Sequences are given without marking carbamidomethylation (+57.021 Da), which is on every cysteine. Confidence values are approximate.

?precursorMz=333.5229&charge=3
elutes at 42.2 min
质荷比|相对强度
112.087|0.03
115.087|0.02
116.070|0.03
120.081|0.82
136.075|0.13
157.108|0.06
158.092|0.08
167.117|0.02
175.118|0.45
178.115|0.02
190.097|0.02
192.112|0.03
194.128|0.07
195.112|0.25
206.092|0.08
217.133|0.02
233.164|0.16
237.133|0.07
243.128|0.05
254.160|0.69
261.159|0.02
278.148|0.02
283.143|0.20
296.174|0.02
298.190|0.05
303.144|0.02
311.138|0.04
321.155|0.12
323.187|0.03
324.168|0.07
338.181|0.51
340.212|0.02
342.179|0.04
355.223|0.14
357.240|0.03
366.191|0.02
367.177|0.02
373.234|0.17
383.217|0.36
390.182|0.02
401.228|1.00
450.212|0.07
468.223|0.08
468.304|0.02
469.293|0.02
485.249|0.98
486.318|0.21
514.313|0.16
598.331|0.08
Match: RPFIFYR (99%)
Modifications: none | Chemical formula: C50H71N13O9 | Calculated monoisotopic mass: 997.5498 Da | Mass error: -2.9 ppm | Backbone bonds with an ion: 5 of 6 | Taxon: Homo sapiens | Observed mass: 997.547 Da | Stretches of unproven order: R1-P2
Peak labels:
Imm-R-NH3 112.087
Imm-F 120.081
Imm-Y 136.075
y1-H2O 157.108
y1-NH3 158.092
y1 175.118
b3-H2O++ 192.112
internal FI-CO 233.164
b2-NH3 237.133
y3++ 243.128
b2 254.160
internal FI 261.159
internal FY-CO 283.143
internal FY 311.138
y2-NH3 321.155
y2 338.181
a3 373.234
b3-H2O 383.217
b3 401.228
y3-NH3 468.223
y3 485.249
a4 486.318
b4 514.313
y4 598.331

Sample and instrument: The material is from Homo sapiens. Enzyme used for proteolysis: trypsin. Ion dissociation was performed by HCD.